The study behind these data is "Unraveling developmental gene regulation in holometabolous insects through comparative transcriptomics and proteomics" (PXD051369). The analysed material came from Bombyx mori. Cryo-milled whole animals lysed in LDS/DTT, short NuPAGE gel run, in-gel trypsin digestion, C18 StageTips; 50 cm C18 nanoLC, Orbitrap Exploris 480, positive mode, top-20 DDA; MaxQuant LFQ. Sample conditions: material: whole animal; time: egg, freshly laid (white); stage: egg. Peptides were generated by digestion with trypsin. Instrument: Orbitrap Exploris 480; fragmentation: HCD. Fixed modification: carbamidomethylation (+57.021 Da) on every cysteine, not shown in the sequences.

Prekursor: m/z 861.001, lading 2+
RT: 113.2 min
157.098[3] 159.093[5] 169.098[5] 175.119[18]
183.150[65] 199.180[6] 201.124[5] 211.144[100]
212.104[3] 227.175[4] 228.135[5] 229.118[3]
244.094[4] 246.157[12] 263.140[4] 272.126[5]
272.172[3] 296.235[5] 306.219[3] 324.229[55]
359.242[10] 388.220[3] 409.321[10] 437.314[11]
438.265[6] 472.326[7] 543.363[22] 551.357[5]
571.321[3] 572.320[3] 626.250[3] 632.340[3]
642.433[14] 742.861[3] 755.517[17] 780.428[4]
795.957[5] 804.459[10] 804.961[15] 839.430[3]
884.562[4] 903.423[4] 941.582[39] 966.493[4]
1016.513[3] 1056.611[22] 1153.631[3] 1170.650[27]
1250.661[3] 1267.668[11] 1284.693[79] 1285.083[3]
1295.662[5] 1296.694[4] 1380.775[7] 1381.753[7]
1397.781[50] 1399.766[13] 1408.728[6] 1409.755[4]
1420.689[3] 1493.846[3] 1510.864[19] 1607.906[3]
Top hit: LPIINNDGELVALIAR
Posterior probability: 99%
PTMs: none
Chemical formula: C77H133N21O23
Bonds covered: 15 of 15
Species: Bombyx mori
Observed mass: 1719.987 Da
Labelled peaks: 175.119 = y1, 183.150 = a2, 199.180 = internal-II-28, 211.144 = b2, 227.175 = internal-II, 228.135 = internal-IN, 246.157 = y2, 296.235 = a3, 306.219 = b3-18, 324.229 = b3, 359.242 = y3, 409.321 = a4, 437.314 = b4, 472.326 = y4, 543.363 = y5, 551.357 = b5, 642.433 = y6, 755.517 = y7, 780.428 = b7, 795.957 = y15-17^2, 804.459 = y15^2, 804.961 = y15^2 isotope, 884.562 = y8, 941.582 = y9, 966.493 = b9, 1056.611 = y10, 1153.631 = y11-17, 1170.650 = y11, 1267.668 = y12-17, 1284.693 = y12, 1397.781 = y13, 1493.846 = y14-17, 1510.864 = y14, 1607.906 = y15